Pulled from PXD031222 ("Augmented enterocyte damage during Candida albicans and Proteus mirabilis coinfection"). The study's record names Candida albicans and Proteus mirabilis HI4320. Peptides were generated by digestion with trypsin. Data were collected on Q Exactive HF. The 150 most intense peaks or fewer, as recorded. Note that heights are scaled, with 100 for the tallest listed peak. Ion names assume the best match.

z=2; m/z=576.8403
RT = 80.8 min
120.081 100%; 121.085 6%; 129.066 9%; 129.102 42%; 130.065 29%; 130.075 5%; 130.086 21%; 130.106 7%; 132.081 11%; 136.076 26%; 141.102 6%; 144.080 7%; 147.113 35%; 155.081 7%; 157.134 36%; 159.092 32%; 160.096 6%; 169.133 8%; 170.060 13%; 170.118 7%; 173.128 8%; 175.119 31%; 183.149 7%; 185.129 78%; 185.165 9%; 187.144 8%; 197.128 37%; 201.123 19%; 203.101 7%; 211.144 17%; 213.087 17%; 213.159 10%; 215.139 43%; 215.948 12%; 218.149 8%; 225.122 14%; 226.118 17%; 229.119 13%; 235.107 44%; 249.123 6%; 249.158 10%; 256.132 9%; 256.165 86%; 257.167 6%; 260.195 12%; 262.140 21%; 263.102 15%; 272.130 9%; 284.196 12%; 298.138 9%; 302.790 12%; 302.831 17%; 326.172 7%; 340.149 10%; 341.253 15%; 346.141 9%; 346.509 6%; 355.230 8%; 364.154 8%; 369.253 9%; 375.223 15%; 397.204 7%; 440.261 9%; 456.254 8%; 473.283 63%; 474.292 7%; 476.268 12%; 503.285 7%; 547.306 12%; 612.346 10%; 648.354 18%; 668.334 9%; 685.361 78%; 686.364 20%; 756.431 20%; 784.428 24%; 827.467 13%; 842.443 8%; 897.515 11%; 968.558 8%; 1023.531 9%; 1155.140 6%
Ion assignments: 175.119: y1 +R | 473.283: y4 +IAN | 685.361: y6 +PD | 784.428: y7 +V | 897.515: y8 +L | 968.558: y9 +A | 185.129: b2 +LA | 256.165: b3 +A | 369.253: b4 +L | 456.254: y4-NH3 | 668.334: y6-NH3 | 440.261: y8-H2O 2+ | 476.268: y9-NH3 2+ | 157.134: a2 | 341.253: a4 | 284.196: int. ALV | 326.172: int. PDI | 355.230: int. AALV | 257.167: b3 isotope | 686.364: y6 isotope
Best candidate: LAALVPDIANR
Assignment confidence: very strong, 99%
Elemental formula: C51H89N15O15 | Theoretical neutral mass: 1151.6663 Da | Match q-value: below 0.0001 | Protein match: NADH oxidoreductase (hcr, B4F1C1) | Location: 195-205 | Protein's organism: Proteus mirabilis | Measured neutral mass: 1151.666 Da | Residues the ladder does not order: L1-A2, P6-D7, I8-N10
Looks chimeric with: ELDFTATLDK [z=2] - 147.113: y1 | 262.140: y2 | 375.223: y3 | 547.306: y5 | 648.354: y6 | 1023.531: y9